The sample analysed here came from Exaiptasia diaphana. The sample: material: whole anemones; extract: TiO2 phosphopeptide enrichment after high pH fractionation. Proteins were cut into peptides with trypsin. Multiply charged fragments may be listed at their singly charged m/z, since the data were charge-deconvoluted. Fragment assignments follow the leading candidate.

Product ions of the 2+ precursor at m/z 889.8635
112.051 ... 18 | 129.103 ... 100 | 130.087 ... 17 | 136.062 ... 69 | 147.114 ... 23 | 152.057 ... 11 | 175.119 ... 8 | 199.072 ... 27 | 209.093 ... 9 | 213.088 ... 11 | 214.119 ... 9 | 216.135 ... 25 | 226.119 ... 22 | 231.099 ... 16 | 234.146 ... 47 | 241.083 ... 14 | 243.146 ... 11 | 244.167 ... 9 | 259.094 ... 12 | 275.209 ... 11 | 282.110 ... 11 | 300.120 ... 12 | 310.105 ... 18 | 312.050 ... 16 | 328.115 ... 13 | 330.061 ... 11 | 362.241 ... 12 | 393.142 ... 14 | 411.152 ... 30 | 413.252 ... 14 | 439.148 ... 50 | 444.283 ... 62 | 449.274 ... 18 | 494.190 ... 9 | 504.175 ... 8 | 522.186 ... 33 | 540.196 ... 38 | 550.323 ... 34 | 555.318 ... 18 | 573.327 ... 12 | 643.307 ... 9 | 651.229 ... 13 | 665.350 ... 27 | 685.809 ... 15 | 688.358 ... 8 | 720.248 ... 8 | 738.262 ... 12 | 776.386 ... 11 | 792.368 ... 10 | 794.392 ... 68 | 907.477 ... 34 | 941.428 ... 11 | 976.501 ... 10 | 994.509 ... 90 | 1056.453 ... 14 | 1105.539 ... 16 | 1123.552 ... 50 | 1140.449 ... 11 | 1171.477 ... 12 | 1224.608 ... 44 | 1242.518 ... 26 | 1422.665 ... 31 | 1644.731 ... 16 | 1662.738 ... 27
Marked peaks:
- 129.103: y1-H2O
- 130.087: y1-NH3
- 147.114: y1
- 231.099: a2
- 241.083: b2-H2O
- 259.094: b2
- 275.209: y2
- 328.115: b3-H3PO4
- 362.241: y3
- 449.274: y4
- 550.323: y5
- 665.350: y6
- 776.386: y7-H2O
- 794.392: y7
- 907.477: y8
- 976.501: y9-H2O
- 994.509: y9
- 1105.539: y10-H2O
- 1123.552: y10
- 1224.608: y11
- 1422.665: y13-H3PO4
Call: EES[Phospho]ETESIEDTSSKK
Confidence in the match: 98%
Lower-ranked matches: n/a
PTMs: phosphorylation on S3; Chemical formula: C67H112N17O37P; Monoisotopic mass: 1777.7143 Da; Error: -1.0 ppm; Cleavages seen: 12 of 14; Protein match: non-specific serine/threonine protein kinase (A0A913YCT5); Protein positions: 15055-15069; Protein's organism: Exaiptasia diaphana; Order not shown by the fragments: S3-E4